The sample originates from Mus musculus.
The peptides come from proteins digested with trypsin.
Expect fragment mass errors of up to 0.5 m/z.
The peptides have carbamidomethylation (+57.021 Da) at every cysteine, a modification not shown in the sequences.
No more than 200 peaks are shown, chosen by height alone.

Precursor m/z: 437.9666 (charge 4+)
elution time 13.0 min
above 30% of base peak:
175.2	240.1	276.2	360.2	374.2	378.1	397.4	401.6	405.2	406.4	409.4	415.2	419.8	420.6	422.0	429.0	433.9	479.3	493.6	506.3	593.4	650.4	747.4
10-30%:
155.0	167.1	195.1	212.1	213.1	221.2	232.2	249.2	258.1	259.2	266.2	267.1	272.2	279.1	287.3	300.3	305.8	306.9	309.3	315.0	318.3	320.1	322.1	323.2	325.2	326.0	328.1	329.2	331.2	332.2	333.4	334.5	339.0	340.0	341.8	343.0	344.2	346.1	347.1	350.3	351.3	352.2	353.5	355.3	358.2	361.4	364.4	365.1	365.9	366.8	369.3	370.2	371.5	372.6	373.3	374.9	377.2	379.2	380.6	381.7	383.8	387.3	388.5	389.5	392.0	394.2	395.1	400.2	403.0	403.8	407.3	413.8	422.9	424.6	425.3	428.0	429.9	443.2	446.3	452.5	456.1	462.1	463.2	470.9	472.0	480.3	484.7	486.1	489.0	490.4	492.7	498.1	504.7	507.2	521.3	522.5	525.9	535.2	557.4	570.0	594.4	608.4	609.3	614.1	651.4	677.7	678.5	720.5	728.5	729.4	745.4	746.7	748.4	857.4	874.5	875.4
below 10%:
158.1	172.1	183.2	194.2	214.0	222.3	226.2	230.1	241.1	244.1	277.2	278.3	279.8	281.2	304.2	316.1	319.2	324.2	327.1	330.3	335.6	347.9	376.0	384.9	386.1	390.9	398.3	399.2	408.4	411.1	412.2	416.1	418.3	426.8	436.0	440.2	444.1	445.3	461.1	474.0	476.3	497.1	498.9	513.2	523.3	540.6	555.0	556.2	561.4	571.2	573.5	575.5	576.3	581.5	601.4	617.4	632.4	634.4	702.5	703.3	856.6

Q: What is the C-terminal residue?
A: That is arginine (R).

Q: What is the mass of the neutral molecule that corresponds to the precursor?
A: Result 1747.837 Da; calc: (m/z − 1.00728) × 4.

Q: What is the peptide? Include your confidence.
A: QEHEGRHKPGSTETR
Estimated confidence: 0.99
Other possibilities: nothing close

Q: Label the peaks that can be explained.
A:
158.1: y1-NH3
175.2: y1
230.1: a2
240.1: b2-H2O
276.2: y2
374.2: y7++
378.1: b3-NH3
379.2: b3-NH3 13C
405.2: y3
433.9: precursor-H2O++++
506.3: y4
593.4: y5
594.4: y5 13C
650.4: y6
651.4: y6 13C
747.4: y7
748.4: y7 13C
874.5: b7